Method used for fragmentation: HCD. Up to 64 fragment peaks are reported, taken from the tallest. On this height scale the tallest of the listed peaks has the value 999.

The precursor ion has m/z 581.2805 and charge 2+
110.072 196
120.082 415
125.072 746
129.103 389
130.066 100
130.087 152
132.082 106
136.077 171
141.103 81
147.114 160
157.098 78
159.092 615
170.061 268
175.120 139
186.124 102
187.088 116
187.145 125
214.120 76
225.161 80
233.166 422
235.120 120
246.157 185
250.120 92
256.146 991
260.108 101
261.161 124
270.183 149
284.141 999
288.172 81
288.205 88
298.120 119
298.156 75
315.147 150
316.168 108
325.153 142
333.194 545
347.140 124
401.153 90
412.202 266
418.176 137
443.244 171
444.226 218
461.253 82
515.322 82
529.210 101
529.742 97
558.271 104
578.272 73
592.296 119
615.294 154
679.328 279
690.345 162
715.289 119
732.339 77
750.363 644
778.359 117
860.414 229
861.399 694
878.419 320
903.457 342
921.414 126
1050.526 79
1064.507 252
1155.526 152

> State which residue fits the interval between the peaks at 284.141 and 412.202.
The gap is 128.061, which matches glutamine (Q), residue mass 128.059.

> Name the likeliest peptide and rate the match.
{"PWQASMQWK": "confident"}

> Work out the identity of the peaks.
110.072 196 ?
120.082 415 ?
125.072 746 ?
129.103 389 y1-H2O+
130.066 100 ?
130.087 152 y1-NH3+
132.082 106 ?
136.077 171 ?
141.103 81 ?
147.114 160 y1+
157.098 78 ?
159.092 615 W immonium
170.061 268 ?
175.120 139 ?
186.124 102 ?
187.088 116 ?
187.145 125 ?
214.120 76 ?
225.161 80 ?
233.166 422 ?
235.120 120 ?
246.157 185 ?
250.120 92 ?
256.146 991 a2+
260.108 101 int MQ
261.161 124 ?
270.183 149 ?
284.141 999 b2+
288.172 81 ?
288.205 88 ?
298.120 119 ?
298.156 75 ?
315.147 150 int WQ
316.168 108 y2-NH3+
325.153 142 ?
333.194 545 y2+
347.140 124 int SMQ
401.153 90 ?
412.202 266 b3+
418.176 137 int QASM
443.244 171 y3-H2O+
444.226 218 y3-NH3+
461.253 82 y3+
515.322 82 ?
529.210 101 ?
529.742 97 ?
558.271 104 ?
578.272 73 ?
592.296 119 y4+
615.294 154 ?
679.328 279 y5+
690.345 162 ?
715.289 119 ?
732.339 77 ?
750.363 644 y6+
778.359 117 ?
860.414 229 y7-H2O+
861.399 694 y7-NH3+
878.419 320 y7+
903.457 342 ?
921.414 126 ?
1050.526 79 ?
1064.507 252 y8+
1155.526 152 ?

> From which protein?
Transmembrane protease serine 11B (TMPRSS11B, Q86T26), residues 197 to 205.